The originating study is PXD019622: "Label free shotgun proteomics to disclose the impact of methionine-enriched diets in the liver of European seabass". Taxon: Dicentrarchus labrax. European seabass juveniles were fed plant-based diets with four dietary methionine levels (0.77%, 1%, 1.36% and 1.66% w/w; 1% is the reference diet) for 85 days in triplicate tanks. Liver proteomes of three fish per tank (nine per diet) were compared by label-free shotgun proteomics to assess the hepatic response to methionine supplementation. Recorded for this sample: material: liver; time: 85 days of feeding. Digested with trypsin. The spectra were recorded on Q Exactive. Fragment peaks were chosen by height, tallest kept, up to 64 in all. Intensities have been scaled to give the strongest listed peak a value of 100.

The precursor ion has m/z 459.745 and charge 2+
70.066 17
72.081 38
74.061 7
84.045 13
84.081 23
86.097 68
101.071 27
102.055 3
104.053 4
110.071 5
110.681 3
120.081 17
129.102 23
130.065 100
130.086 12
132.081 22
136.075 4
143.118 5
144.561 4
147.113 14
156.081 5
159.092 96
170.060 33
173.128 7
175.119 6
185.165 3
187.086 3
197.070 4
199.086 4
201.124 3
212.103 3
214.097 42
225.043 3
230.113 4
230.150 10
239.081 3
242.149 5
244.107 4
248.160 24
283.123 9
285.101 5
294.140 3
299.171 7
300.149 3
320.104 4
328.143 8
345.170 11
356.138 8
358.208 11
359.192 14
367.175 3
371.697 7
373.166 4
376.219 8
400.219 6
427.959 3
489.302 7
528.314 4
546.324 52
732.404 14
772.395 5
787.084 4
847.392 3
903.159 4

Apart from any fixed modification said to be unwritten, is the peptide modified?
No, nothing to report.

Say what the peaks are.
imm(T) 74.061
imm(Q-NH3) 84.045
imm(K-NH3) 84.081
imm(L/I) 86.097
imm(Q) 101.071
y_1-H2O 129.102
y_1-NH3 130.086
y_1 147.113
imm(W) 159.092
y_2-H2O 230.150
y_2 248.160
GLQ internal 299.171
a_2 345.170
y_3-H2O 358.208
y_3-NH3 359.192
b_2 373.166
y_3 376.219
GLQT internal 400.219
y_4 489.302
y_5-H2O 528.314
y_5 546.324
y_6 732.404

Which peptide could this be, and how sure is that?
WWGLQTK (99%)

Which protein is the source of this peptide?
Phosphatidylinositol transfer protein beta isoform (LOC127376053, A0A8P4KTQ5), residues 272 to 278; number of other genes with the same peptide: 1.

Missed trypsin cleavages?
It has none.